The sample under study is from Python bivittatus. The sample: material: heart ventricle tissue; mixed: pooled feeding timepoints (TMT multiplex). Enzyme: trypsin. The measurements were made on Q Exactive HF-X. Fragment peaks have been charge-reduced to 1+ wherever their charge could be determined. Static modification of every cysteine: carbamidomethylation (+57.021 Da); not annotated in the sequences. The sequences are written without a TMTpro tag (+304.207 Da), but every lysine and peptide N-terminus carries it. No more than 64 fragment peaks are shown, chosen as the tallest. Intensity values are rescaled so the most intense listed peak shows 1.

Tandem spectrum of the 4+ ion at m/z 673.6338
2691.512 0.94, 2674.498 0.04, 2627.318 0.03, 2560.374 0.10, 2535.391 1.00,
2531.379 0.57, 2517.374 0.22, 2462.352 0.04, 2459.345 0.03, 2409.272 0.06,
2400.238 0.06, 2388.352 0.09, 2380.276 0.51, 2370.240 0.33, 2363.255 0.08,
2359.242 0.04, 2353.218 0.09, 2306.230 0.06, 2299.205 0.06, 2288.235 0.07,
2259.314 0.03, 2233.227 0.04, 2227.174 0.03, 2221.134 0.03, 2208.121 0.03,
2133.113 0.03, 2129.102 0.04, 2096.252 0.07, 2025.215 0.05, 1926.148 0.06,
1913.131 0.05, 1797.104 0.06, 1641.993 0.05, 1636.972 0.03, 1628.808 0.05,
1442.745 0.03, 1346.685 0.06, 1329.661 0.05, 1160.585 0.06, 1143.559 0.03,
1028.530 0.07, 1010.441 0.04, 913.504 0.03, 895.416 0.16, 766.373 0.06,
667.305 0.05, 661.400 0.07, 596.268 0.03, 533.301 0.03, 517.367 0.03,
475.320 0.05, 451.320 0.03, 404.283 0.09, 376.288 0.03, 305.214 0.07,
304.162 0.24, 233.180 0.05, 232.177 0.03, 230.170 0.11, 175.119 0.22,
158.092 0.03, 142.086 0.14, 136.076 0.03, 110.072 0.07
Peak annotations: {"136.08": "immonium Y", "158.09": "y1-NH3", "175.12": "y1", "304.16": "y2", "305.21": "whole tag", "376.29": "a1", "404.28": "b1", "517.37": "b2", "596.27": "y4", "667.31": "y5", "766.37": "y6", "895.42": "y7", "1010.44": "y8", "1442.75": "y9", "1628.81": "y11", "1797.10": "b8", "1926.15": "b9", "2025.22": "b10", "2096.25": "b11", "2259.31": "b12", "2288.24": "y14", "2388.35": "b13", "2691.51": "prec"}
Top hit: VLNKGEKDEVAYEER, 99%
Mods: only the fixed ones; Chemical formula: C100[13C]21H198N24[15N]6O37; Calculated monoisotopic mass: 2690.5061 Da; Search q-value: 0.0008; Organism: Python bivittatus; Precursor neutral mass: 2690.506 Da; Order not fixed by the main ion series: N3-K4, G5-E6